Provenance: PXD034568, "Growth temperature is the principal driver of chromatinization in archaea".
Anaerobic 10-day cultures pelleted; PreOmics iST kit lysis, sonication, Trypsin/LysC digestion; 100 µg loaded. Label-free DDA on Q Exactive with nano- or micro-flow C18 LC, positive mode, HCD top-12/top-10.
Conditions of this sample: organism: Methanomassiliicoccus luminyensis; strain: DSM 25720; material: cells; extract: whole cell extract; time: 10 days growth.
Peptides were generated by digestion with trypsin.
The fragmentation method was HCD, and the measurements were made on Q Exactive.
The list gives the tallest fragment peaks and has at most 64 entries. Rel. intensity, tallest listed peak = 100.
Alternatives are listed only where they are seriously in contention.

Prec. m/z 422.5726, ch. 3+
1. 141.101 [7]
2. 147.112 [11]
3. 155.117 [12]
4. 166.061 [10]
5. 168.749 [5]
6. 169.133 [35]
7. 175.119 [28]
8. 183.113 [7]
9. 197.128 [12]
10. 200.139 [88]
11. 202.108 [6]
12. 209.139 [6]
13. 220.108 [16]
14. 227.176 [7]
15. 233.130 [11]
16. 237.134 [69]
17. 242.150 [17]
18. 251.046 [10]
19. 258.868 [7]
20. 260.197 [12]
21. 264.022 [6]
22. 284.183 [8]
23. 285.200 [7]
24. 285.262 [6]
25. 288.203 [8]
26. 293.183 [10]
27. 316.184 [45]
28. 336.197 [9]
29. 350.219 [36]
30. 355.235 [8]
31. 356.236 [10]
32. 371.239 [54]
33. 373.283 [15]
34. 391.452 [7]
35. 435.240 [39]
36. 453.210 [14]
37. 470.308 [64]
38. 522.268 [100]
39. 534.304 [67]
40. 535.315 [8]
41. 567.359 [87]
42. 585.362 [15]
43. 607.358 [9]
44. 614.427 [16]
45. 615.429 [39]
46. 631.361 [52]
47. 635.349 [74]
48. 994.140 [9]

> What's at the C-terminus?
Arginine, symbol R.

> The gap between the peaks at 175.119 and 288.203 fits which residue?
The interval measures 113.084 and matches leucine or isoleucine (L/I), residue mass 113.084.

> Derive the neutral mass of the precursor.
It comes to 1264.696 Da, via (m/z − 1.00728) × 3.

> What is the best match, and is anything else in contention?
VHIGDLPVM(ox)LR (99%)

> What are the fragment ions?
y1+ 175.12
y2+ 288.20
y3+ 435.24
y4+ 534.30
y5+ 631.36
y5++ 316.18
b2+ 237.13
b3+ 350.22
b5+ 522.27
b6+ 635.35
y3-CH4SO+ 371.24
y4-CH4SO+ 470.31
y5-CH4SO+ 567.36
y5-CH4SO++ 284.18
a2+ 209.14
a6+ 607.36
int(PV-CO) 169.13
int(PV) 197.13

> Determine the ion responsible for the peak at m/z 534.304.
Identity of m/z 534.304: y4+ - the last 4 residues (VMLR), charge 1+.

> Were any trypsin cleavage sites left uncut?
No.